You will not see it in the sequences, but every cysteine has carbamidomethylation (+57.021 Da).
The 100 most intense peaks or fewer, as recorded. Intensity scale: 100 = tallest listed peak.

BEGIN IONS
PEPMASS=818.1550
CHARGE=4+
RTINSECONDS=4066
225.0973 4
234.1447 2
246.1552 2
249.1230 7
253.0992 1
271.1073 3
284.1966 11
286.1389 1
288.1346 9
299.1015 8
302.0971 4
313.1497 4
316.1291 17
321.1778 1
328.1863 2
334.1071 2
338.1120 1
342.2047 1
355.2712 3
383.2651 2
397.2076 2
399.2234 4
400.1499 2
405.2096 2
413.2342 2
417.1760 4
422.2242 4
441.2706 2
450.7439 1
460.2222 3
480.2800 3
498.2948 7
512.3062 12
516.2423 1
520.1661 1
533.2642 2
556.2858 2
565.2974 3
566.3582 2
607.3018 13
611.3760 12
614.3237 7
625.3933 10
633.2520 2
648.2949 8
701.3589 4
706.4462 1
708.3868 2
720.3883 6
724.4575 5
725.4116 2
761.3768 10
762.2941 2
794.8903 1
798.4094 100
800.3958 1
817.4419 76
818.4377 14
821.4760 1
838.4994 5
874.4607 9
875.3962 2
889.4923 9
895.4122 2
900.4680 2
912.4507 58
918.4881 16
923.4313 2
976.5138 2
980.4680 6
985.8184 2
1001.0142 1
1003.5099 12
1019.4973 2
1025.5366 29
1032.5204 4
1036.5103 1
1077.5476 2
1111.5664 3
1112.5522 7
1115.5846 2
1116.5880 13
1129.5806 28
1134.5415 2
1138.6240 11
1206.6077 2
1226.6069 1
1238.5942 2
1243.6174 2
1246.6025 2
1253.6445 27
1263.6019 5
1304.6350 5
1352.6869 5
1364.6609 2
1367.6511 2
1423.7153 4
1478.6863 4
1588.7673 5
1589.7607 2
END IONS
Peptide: WETFVNTYEVHFKPTFNPNTPLGQTSSK
Estimated confidence: probable
Competing matches: none
Modified residues: none; Chemical formula: C151H217N37O45; Calculated mass: 3268.5829 Da; Error: +2.4 ppm; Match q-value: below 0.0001; Protein's organism: Sordaria macrospora; Residues the ladder does not order: W1-E2, F4-V10, H11-K13, P14-F16, T20-P21, G23-Q24, S27-K28
Assigned peaks:
| m/z | ion |
|---|---|
| 234.1447 | y2 +SK |
| 321.1778 | y3 +S |
| 422.2242 | y4 +T |
| 607.3018 | y6 +GQ |
| 720.3883 | y7 +L |
| 918.4881 | y9 +TP |
| 1032.5204 | y10 +N |
| 1129.5806 | y11 +P |
| 565.2974 | y11^2 |
| 1243.6174 | y12 +N |
| 794.8903 | y15^2 +PTF |
| 1001.0142 | y18^2 +HFK |
| 316.1291 | b2 +WE |
| 417.1760 | b3 +T |
| 533.2642 | y5-NH3 |
| 900.4680 | y9-H2O |
| 450.7439 | y9-H2O^2 |
| 1111.5664 | y11-H2O |
| 1112.5522 | y11-NH3 |
| 556.2858 | y11-H2O^2 |
| 1226.6069 | y12-NH3 |
| 1238.5942 | y22-NH3^2 |
| 288.1346 | a2 |
| 313.1497 | internal-PNT |
| 460.2222 | internal-PTFN |
Looks chimeric with: VLAVDLLNPSPAAEAR (2+, m/z 818.46): y2 246.1552, b3 284.1966, b4 383.2651, b5 498.2948, b6 611.3760, y6 614.3237, y7 701.3589, b7 724.4575, y8 798.4094, b8 838.4994, y9 912.4507, y10 1025.5366, y11 1138.6240, y12 1253.6445

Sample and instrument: The sample was sourced from Sordaria macrospora. Sample conditions: strain: R19027 (wild type); genotype: wild type; genome: PRJNA391581; material: mycelium; time: 7 days; medium: BMM liquid medium; method: trypsin digestion, pH 8. The peptides come from proteins digested with trypsin.